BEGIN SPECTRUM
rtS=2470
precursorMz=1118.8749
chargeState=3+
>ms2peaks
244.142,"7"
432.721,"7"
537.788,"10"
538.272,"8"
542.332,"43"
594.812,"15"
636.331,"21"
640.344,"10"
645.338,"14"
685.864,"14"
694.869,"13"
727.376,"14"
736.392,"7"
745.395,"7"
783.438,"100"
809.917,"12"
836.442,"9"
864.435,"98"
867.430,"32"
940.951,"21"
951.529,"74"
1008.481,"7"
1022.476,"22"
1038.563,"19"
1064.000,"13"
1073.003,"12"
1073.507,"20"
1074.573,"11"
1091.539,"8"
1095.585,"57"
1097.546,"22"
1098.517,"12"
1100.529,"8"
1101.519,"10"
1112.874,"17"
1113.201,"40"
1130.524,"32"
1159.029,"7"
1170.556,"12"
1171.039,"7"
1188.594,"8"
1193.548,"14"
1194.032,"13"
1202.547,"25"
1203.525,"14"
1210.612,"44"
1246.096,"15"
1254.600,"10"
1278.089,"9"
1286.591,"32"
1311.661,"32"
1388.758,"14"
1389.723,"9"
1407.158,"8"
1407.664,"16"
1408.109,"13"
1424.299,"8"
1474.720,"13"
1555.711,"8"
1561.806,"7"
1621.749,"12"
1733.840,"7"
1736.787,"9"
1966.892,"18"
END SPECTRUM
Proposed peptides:
- SRPEAVSHPLNTVTEDM(ox)YTN(deam)GSPAPGSPAQVK, 99%
Mods: oxidation on M17 and deamidation on N20
Monoisotopic mass: 3353.5834 Da
Share of listed intensity explained: 85%
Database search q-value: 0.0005
From protein: 55 kDa erythrocyte membrane protein (MPP1, Q00013)
Position in protein: 31-62
Measured neutral mass: 3353.603 Da
Order not shown by the fragments: S1-R2, P3-A5, P9-L10, P23-A24, P25-S27, P28-K32
Ion assignments: 542.332 (y5) | 783.438 (y8) | 951.529 (y10) | 1038.563 (y11) | 1095.585 (y12) | 1210.612 (y13) | 1311.661 (y14) | 1474.720 (y15) | 1621.749 (y16) | 1736.787 (y17) | 1966.892 (y19) | 1246.096 (y24^2+) | 1407.664 (y27^2+) | 244.142 (b2) | 640.344 (b6) | 727.376 (b7) | 864.435 (b8) | 432.721 (b8^2+) | 1074.573 (b10) | 537.788 (b10^2+) | 594.812 (b11^2+) | 645.338 (b12^2+) | 694.869 (b13^2+) | 745.395 (b14^2+) | 809.917 (b15^2+) | 1733.840 (b16) | 867.430 (b16^2+) | 940.951 (b17^2+) | 1022.476 (b18^2+) | 1073.003 (b19^2+) | 1130.524 (b20^2+) | 1159.029 (b21^2+) | 1202.547 (b22^2+) | 1286.591 (b24^2+) | 636.331 (b12-H2O^2+) | 685.864 (b13-H2O^2+) | 736.392 (b14-H2O^2+) | 1064.000 (b19-H2O^2+) | 1193.548 (b22-H2O^2+) | 1194.032 (b22-NH3^2+) | 836.442 (a8) | 1097.546 (p-CH4SO^3+) | 1112.874 (p-H2O^3+) | 1113.201 (p-NH3^3+) | 1073.507 (b19^2+ iso1)

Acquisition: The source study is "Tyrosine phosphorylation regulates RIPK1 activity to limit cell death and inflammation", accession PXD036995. Species of origin: Homo sapiens. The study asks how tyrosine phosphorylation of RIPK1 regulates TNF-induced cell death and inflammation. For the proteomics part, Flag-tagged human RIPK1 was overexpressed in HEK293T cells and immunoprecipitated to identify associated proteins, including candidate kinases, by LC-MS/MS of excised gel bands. Recorded for this sample: strain: HEK293T; material: cells; genotype: overexpression of Flag-tagged human RIPK1; treatment: anti-Flag pull-down of Flag-RIPK1; extract: anti-Flag immunoprecipitate, in-gel tryptic digest. Peptides were generated by digestion with trypsin. Fragment spectra were generated by HCD and measured on Orbitrap Fusion.